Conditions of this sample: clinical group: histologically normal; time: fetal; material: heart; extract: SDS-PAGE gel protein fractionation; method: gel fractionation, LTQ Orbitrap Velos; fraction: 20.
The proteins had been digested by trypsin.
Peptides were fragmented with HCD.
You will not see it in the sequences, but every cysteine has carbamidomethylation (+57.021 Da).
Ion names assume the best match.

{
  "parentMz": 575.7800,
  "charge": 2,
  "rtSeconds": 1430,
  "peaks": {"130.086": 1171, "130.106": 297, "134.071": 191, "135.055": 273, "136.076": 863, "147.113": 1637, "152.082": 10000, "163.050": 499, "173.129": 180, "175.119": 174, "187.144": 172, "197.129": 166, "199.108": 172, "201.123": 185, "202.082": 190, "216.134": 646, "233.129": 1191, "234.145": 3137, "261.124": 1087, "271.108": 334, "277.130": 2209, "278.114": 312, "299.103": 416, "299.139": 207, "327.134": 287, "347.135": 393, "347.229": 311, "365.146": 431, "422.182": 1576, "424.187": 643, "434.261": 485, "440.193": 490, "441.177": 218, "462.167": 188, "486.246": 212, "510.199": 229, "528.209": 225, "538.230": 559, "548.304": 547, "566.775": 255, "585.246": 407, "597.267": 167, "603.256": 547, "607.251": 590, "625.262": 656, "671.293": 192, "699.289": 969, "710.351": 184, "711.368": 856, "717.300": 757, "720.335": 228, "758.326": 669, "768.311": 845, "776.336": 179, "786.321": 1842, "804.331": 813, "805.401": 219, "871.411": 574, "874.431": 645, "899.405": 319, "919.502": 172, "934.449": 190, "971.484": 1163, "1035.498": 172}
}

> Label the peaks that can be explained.
y1 147.11, y2 234.15, y3 347.23, y4 434.26, y5 548.30, y6 711.37, y7 874.43, y8 971.48, y8^2 486.25, b2 277.13, b3 440.19, b4 603.26, b5 717.30, b6 804.33, y1-NH3 130.09, y2-H2O 216.13, b3-H2O 422.18, b4-H2O 585.25, b5-H2O 699.29, b6-H2O 786.32, b7-H2O 899.41, a1 152.08, a6 776.34, prec-H2O^2 566.78, SI-CO internal 173.13, SI internal 201.12, NS internal 202.08, PY-CO internal 233.13, PY internal 261.12, YN internal 278.11, YY-CO internal 299.14, YY internal 327.13, YNS-H2O internal 347.14, YNS internal 365.15, PYY internal 424.19, YYN internal 441.18, YYNS internal 528.21, PYYN internal 538.23, PYYNS internal 625.26, imm(Y) 136.08

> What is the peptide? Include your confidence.
[+42.0106]-HPYYNSISK
Confidence: 0.99